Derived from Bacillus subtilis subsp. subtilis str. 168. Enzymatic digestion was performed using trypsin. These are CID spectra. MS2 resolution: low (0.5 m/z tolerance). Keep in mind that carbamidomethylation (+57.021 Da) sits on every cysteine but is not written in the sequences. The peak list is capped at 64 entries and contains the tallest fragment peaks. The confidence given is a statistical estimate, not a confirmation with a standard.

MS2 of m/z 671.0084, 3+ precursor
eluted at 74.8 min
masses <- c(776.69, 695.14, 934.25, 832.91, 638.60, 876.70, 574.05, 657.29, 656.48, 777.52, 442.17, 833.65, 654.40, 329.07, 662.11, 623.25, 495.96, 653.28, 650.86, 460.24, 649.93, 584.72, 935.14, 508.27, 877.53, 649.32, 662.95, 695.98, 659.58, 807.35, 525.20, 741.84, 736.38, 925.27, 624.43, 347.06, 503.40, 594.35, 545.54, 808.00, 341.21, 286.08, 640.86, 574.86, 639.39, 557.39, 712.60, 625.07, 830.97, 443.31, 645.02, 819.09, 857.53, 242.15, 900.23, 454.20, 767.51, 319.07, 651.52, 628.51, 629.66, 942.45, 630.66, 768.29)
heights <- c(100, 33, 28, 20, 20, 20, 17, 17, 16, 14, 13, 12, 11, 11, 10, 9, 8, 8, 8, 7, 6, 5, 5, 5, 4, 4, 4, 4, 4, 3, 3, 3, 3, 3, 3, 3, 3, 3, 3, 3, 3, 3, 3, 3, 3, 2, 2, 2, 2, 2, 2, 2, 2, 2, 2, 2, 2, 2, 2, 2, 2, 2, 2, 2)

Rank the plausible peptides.
[Carbamyl]-TDSLYIEGVSERDVRTK (confidence 0.90)

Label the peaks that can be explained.
329.07 [b3-H2O], 347.06 [b3], 442.17 [b4-H2O], 443.31 [b4-H2O isotope], 460.24 [b4], 495.96 [y8++], 503.40 [y4], 574.05 [y10++], 623.25 [b5], 624.43 [b5 isotope], 638.60 [y11++], 695.14 [y12++], 736.38 [b6], 776.69 [y13++], 832.91 [y14++], 876.70 [y15++], 934.25 [y16++]

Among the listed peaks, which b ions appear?
b3, b4, b5 and b6.

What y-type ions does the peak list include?
y4, y8, y10, y11, y12, y13, y14, y15 and y16.

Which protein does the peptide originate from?
DNA-directed RNA polymerase subunit epsilon (rpoY, O31718), residues 20 to 36.